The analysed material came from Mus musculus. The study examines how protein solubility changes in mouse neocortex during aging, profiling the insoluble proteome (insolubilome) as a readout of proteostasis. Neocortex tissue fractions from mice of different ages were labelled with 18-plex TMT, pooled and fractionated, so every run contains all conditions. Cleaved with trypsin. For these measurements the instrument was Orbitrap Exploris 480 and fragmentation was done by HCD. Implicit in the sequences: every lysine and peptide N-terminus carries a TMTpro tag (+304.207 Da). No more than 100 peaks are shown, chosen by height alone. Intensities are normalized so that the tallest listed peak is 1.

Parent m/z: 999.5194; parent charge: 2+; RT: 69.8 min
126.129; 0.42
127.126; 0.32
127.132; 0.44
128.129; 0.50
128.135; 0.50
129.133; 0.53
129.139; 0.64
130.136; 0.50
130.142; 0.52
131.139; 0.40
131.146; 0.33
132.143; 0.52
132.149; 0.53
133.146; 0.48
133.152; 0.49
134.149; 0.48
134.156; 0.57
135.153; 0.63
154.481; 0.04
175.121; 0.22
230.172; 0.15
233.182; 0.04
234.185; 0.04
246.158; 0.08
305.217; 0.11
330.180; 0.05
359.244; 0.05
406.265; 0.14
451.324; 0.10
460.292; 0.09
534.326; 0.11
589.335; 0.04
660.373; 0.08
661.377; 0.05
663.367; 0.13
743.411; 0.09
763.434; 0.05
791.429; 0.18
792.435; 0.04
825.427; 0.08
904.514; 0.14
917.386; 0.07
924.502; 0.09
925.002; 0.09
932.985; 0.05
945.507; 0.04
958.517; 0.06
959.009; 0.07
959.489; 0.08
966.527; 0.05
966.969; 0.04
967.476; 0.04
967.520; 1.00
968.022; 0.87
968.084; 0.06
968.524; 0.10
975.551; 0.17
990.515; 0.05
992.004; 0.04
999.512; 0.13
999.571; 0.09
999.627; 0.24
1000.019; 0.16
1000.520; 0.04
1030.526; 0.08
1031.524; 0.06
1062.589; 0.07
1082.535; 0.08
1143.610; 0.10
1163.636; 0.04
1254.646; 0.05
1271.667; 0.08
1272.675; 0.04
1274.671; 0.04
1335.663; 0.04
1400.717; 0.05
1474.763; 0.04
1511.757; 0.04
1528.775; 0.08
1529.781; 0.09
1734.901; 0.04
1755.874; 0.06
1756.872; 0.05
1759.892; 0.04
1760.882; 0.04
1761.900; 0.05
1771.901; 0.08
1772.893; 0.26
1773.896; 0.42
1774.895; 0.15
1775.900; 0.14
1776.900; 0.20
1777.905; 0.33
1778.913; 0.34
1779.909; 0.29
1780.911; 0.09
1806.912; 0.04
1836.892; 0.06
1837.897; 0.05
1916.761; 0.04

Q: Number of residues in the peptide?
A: Residues: 15.

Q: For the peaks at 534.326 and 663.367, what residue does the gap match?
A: Subtraction gives 129.041, which matches the residue mass of glutamate (E) (129.043).

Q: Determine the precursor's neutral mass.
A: With 1.00728 as the proton mass, (m/z − 1.00728) × 2 = 1997.024 Da.

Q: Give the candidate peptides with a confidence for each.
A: TQEQLASEM[+15.9949]AELTAR, probability 99%

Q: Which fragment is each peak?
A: 126.129: reporter, 127.126: reporter, 127.132: reporter, 128.129: reporter, 128.135: reporter, 129.133: reporter, 129.139: reporter, 130.136: reporter, 130.142: reporter, 131.139: reporter, 131.146: reporter, 132.143: reporter, 132.149: reporter, 133.146: reporter, 133.152: reporter, 134.149: reporter, 134.156: reporter, 135.153: reporter, 175.121: y1, 246.158: y2, 305.217: tag ion, 330.180: y3-NH3, 406.265: b1, 460.292: y4, 534.326: b2, 589.335: y5, 660.373: y6, 661.377: y6 13C, 663.367: b3, 743.411: y7-CH4SO, 763.434: a4, 791.429: b4, 792.435: b4 13C, 904.514: b5, 958.517: b6-NH3, 959.489: y9-CH4SO, 967.520: precursor-CH4SO++, 968.022: precursor-CH4SO++ 13C, 968.524: precursor-CH4SO++ 13C2, 975.551: b6, 990.515: precursor-H2O++, 999.512: precursor++, 1000.019: precursor++ 13C, 1000.520: precursor++ 13C2, 1030.526: y10-CH4SO, 1031.524: y10-CH4SO 13C, 1062.589: b7, 1143.610: y11-CH4SO, 1271.667: y12-CH4SO, 1272.675: y12-CH4SO 13C, 1274.671: b9-CH4SO, 1335.663: y12, 1400.717: y13-CH4SO, 1528.775: y14-CH4SO, 1529.781: y14-CH4SO 13C

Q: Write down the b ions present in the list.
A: b1, b2, b3, b4, b5, b6 and b7.

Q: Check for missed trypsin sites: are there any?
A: None were missed.